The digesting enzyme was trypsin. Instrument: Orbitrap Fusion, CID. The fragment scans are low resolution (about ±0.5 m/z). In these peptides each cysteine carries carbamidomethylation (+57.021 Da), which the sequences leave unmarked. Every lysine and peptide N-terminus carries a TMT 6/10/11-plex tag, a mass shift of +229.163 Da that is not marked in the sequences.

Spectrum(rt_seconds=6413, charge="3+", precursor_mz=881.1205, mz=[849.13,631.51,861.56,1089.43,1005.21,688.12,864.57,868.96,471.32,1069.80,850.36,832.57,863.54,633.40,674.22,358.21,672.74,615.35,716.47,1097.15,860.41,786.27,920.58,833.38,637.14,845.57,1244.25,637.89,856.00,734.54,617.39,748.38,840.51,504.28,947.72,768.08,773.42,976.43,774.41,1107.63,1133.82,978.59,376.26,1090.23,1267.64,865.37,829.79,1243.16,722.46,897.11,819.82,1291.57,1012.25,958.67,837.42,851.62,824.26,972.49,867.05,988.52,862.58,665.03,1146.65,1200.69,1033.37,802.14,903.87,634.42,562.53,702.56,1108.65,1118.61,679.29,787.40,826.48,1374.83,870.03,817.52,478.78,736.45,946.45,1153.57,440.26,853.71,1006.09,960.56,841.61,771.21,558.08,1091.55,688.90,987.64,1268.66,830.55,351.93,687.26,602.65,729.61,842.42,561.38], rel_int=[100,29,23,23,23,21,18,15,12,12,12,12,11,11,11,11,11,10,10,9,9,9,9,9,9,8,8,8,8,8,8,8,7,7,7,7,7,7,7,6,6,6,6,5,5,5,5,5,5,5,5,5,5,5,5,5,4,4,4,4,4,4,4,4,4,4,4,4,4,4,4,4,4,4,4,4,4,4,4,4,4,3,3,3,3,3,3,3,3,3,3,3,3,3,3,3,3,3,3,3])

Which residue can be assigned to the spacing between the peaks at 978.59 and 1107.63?
For a gap of 129.04, the match is glutamate (E), with residue mass 129.04.

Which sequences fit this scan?
- KDMSPPFICEETDEQK | almost certain

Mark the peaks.
376.26,y1
504.28,y2
633.40,y3
748.38,y4
849.13,y5
978.59,y6
1107.63,y7
1267.64,y8
861.56,y12(2+)
702.56,b2
920.58,b4
631.51,b7(2+)
1374.83,b8
688.12,b8(2+)
832.57,b10(2+)
1005.21,b13(2+)
1069.80,b14(2+)
358.21,y1-H2O
615.35,y3-H2O
1089.43,y7-H2O
1108.65,y7 M+1
1268.66,y8 M+1

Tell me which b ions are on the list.
b2, b4, b7, b8, b10, b13 and b14.

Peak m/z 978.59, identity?
Assignment for m/z 978.59: y6, i.e. the last 6 residues (ETDEQK), charge 1+.

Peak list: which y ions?
y1, y2, y3, y4, y5, y6, y7, y8 and y12.